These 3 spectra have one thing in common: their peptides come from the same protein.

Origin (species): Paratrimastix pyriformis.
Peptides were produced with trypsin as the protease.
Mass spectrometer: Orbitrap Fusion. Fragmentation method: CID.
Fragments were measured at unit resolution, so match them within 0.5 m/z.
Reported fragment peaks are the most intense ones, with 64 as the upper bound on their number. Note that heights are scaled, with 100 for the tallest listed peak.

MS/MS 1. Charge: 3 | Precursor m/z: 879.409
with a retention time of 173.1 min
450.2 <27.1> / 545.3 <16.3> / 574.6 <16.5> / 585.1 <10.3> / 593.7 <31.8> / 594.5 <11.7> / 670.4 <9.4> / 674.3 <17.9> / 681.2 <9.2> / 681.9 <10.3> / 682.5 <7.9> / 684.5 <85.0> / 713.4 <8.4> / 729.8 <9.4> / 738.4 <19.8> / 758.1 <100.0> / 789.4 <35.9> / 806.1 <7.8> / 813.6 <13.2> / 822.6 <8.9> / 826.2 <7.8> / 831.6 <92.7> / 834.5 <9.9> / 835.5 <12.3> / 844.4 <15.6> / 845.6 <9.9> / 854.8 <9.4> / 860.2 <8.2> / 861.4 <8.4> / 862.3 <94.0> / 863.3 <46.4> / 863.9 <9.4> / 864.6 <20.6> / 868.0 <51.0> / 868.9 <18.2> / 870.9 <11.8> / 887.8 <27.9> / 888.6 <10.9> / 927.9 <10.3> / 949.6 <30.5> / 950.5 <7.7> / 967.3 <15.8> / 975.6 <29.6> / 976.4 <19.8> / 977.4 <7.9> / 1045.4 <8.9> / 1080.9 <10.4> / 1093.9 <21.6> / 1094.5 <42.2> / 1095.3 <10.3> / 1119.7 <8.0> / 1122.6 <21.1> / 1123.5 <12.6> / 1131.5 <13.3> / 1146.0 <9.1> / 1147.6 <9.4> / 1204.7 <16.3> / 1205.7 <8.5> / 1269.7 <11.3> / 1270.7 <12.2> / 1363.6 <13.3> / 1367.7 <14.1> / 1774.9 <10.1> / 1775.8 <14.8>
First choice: [TMT6plex]-ESVEC[Carbamidomethyl]DPTGYFFLPVDTPGNY [confident]
Assignments: [(450.2, "y4"), (545.3, "b3"), (674.3, "b4"), (684.5, "b10++"), (758.1, "b11++"), (822.6, "b12-H2O++"), (831.6, "b12++"), (834.5, "b5"), (844.4, "y8-H2O"), (845.6, "y8-H2O isotope"), (862.3, "y8"), (863.3, "y8 isotope"), (887.8, "b13++"), (949.6, "b6"), (950.5, "b6 isotope"), (975.6, "y9"), (976.4, "y9 isotope"), (1093.9, "b17++"), (1122.6, "y10"), (1123.5, "y10 isotope"), (1147.6, "b8"), (1204.7, "b9"), (1205.7, "b9 isotope"), (1269.7, "y11"), (1367.7, "b10"), (1774.9, "b13")]

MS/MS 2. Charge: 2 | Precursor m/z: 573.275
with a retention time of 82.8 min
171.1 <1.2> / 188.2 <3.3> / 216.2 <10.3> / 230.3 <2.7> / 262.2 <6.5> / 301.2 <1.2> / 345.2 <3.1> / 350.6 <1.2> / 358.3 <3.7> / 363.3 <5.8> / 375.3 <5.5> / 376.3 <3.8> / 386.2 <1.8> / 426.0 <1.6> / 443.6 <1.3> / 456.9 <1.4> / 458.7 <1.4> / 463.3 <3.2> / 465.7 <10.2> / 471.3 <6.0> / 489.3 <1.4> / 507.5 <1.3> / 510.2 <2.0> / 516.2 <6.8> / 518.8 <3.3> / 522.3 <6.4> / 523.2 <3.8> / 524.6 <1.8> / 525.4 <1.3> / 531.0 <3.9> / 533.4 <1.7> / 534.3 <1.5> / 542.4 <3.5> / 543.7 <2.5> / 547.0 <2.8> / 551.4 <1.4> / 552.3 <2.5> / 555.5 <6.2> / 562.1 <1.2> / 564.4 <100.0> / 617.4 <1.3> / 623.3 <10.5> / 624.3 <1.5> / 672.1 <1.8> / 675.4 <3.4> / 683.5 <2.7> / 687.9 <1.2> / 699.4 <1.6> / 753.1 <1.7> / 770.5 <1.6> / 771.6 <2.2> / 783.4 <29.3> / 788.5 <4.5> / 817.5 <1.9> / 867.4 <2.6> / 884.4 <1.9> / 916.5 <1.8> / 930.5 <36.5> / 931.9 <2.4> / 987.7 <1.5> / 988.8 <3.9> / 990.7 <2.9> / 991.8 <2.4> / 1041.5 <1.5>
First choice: NTFC[Carbamidomethyl]TFLSR [confident]
Assignments: [(188.2, "a2"), (216.2, "b2"), (262.2, "y2"), (345.2, "b3-H2O"), (358.3, "y3-NH3"), (363.3, "b3"), (375.3, "y3"), (465.7, "y7++"), (516.2, "y8++"), (522.3, "y4"), (523.2, "b4"), (564.4, "prec-H2O++"), (623.3, "y5"), (783.4, "y6"), (867.4, "b7-NH3"), (930.5, "y7")]

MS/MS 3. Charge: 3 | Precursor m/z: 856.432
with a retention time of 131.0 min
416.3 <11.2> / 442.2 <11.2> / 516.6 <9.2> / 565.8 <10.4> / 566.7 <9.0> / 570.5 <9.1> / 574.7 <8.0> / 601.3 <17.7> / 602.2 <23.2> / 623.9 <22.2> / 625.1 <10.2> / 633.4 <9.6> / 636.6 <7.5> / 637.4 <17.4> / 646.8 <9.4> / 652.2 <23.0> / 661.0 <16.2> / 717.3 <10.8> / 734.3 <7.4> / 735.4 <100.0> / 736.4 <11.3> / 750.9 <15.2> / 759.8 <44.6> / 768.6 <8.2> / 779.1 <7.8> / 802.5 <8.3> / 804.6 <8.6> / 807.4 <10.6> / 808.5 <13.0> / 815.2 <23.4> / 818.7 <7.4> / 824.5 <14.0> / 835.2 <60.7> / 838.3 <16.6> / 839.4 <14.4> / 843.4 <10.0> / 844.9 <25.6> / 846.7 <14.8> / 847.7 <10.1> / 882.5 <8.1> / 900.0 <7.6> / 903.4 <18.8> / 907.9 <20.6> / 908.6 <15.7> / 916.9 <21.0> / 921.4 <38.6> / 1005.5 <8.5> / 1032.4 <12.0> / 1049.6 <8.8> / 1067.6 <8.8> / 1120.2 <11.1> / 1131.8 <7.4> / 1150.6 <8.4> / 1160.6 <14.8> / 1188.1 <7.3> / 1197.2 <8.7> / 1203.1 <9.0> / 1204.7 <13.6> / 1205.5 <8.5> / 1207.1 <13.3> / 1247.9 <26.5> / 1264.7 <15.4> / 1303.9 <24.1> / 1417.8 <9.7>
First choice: [TMT6plex]-LVAGFSVEGDVNTQGEPFQGMR [confident]
Assignments: [(442.2, "b2"), (570.5, "b4"), (717.3, "b5 or y6-H2O"), (735.4, "y6"), (736.4, "y6 isotope"), (759.8, "b13++"), (768.6, "y14++"), (804.6, "b6"), (815.2, "b14-H2O++"), (882.5, "y16++"), (903.4, "y8-H2O or b7"), (916.9, "b16++ or y17-H2O++"), (921.4, "y8"), (1032.4, "y9-NH3 or b8"), (1049.6, "y9"), (1131.8, "b20++"), (1150.6, "y10"), (1188.1, "b21-H2O++"), (1197.2, "b21++"), (1204.7, "b10"), (1264.7, "y11"), (1303.9, "b11"), (1417.8, "b12")]

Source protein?
Nodal modulator 3 (PAPYR_3891, A0ABQ8UQM5).

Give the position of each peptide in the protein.
ESVECDPTGYFFLPVDTPGNY (69-89), LVAGFSVEGDVNTQGEPFQGMR (211-232), NTFCTFLSR (431-439).

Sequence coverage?
52 of 1213 residues (4%).